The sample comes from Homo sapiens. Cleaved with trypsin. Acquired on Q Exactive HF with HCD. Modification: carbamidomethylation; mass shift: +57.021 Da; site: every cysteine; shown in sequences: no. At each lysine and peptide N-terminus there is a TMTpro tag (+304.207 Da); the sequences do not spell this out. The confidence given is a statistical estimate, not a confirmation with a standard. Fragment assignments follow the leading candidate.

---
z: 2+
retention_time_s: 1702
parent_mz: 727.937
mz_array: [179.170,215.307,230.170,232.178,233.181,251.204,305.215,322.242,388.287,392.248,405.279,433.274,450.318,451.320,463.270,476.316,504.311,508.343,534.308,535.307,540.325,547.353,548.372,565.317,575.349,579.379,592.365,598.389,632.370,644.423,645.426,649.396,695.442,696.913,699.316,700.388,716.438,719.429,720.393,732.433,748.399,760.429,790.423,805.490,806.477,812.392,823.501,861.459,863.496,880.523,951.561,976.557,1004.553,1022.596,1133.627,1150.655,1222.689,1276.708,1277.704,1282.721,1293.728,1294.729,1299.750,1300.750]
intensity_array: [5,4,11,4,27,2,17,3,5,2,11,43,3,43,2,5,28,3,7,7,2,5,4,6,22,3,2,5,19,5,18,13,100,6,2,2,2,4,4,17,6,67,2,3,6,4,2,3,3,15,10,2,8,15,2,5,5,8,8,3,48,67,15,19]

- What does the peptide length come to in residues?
  Residue count: 8.

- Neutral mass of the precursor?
  Taking the proton mass 1.00728 off the m/z and then multiplying by 2 gives 1453.859 Da.

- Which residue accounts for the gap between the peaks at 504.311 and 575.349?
  Difference 71.038, in line with alanine (A) (residue mass 71.037).

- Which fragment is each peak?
  451.320  y(1) +K
598.389  y(2) +F
695.442  y(3) +P
823.501  y(4) +Q
880.523  y(5) +G
951.561  y(6) +A
1022.596  y(7) +A
433.274  b(1) +Q
504.311  b(2) +A
575.349  b(3) +A
632.370  b(4) +G
760.429  b(5) +Q
1004.553  b(7) +PF
805.490  y(4)-H2O
806.477  y(4)-NH3
863.496  y(5)-NH3
405.279  a(1)
476.316  a(2)
547.353  a(3)
732.433  a(5)
976.557  a(7)
719.429  parent-NH3++
305.215  whole tag

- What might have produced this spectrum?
  1. QAAGQPFK (prob. 0.99)

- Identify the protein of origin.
  Transducin-like enhancer protein 1 (TLE1, Q04724), residues 12 to 19.